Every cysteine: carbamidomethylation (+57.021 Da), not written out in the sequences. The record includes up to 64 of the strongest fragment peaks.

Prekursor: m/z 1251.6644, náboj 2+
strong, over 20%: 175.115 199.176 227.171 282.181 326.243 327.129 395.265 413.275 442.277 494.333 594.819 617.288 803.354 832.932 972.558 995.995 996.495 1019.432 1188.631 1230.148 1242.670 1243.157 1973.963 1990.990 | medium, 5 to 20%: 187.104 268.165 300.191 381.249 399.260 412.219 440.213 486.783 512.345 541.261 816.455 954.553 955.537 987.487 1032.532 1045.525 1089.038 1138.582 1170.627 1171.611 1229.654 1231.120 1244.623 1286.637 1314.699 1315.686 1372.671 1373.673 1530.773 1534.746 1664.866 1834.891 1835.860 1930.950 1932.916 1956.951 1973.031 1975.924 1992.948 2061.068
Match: LIVSVPNDITFDTDSSTVRPGLR
P(correct): 0.90
Modified residues: none; Molecular formula: C109H180N30O37; Matched intensity: 68%; Source protein: OmpA domain protein (SPO3576, Q5LMI7); Position in protein: 107-129; Organism: Ruegeria pomeroyi; Order taken from the database: P6-D8, I9-D12, T13-D14, S15-R19, P20-R23
Peak assignments:
- 268.165: internal-PGL
- 282.181: internal-IVS-H2O
- 300.191: internal-IVS
- 326.243: b3
- 327.129: internal-PND
- 395.265: b4-H2O
- 399.260: internal-IVSV
- 413.275: b4
- 440.213: internal-PNDI
- 442.277: y4
- 494.333: b5-H2O
- 512.345: b5
- 541.261: internal-PNDIT
- 594.819: y11²⁺
- 832.932: y15²⁺
- 954.553: y9-H2O
- 955.537: y9-NH3
- 972.558: y9
- 987.487: y18-NH3²⁺
- 995.995: y18²⁺
- 996.495: y18²⁺ 13C
- 1045.525: y19²⁺
- 1089.038: y20²⁺
- 1138.582: y21²⁺
- 1170.627: y11-H2O
- 1171.611: y11-NH3
- 1188.631: y11
- 1242.670: precursor-H2O²⁺
- 1243.157: precursor-NH3²⁺
- 1286.637: y12-NH3
- 1314.699: b12
- 1530.773: b14
- 1534.746: y14-NH3
- 1664.866: y15
- 1973.963: y18-NH3
- 1990.990: y18
- 2061.068: b19

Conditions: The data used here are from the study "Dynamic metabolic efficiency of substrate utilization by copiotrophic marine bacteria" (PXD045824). Species in the dataset: Alteromonas macleodii and Ruegeria pomeroyi DSS-3. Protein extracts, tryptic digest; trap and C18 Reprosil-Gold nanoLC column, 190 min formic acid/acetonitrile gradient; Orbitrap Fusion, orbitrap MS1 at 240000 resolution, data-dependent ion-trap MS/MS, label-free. Sample conditions: strain: DSS-3; material: cells; medium: glucose + acetate. Cleavage enzyme: trypsin. Acquisition instrument: Orbitrap Fusion.